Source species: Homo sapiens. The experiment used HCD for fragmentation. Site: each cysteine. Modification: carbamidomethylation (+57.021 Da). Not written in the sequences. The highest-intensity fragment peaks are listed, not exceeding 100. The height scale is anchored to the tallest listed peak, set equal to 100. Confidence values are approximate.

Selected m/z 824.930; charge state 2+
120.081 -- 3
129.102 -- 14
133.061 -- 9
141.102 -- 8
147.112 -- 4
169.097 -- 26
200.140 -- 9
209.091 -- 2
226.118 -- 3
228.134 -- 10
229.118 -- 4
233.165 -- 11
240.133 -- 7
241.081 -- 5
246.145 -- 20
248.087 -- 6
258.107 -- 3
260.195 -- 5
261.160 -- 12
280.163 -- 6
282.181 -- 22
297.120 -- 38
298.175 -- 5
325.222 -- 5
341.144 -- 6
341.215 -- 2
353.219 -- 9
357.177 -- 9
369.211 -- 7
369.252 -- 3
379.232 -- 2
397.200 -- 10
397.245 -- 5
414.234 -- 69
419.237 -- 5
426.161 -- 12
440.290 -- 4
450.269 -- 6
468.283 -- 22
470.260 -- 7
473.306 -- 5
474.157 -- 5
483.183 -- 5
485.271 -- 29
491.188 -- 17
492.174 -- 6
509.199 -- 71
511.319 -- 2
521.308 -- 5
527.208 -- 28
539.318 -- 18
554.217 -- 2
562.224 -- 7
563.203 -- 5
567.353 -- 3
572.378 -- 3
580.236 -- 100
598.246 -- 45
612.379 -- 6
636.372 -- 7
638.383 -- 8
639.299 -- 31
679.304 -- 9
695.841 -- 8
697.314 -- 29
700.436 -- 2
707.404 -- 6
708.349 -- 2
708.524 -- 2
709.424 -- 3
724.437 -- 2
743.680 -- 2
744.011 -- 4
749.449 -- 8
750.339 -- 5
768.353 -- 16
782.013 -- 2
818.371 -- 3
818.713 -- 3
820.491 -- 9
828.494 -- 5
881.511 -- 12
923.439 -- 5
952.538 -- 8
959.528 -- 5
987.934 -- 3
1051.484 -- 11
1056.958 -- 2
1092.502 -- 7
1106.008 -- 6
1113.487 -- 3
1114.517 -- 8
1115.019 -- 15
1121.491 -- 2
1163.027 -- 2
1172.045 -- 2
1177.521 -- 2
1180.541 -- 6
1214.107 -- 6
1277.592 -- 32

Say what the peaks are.
133.061: y(1), 246.145: y(2), 414.234: y(4), 485.271: y(5), 881.511: y(9), 952.538: y(10), 297.120: b(3), 426.161: b(4), 527.208: b(5), 598.246: b(6), 697.314: b(7), 768.353: b(8), 228.134: y(2)-H2O, 229.118: y(2)-NH3, 509.199: b(5)-H2O, 580.236: b(6)-H2O, 679.304: b(7)-H2O, 750.339: b(8)-H2O, 141.102: int AP-CO, 169.097: int AP, 240.133: int APA, 258.107: int QE, 280.163: int PSL-H2O, 282.181: int PAL, 298.175: int PSL, 353.219: int APAL, 369.211: int APSL, 397.245: int PSLV, 468.283: int PSLVA

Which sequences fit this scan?
1) (pyro)-QGQETAVAPSLVAPALN (confidence 99%)

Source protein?
Microtubule-associated protein RP/EB family member 1 (MAPRE1, Q15691), residues 131 to 147.

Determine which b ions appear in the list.
b3, b4, b5, b6, b7 and b8.

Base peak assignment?
m/z 580.236, ion b(6)-H2O, the first 6 residues (QGQETA), charge 1+ after loss of water.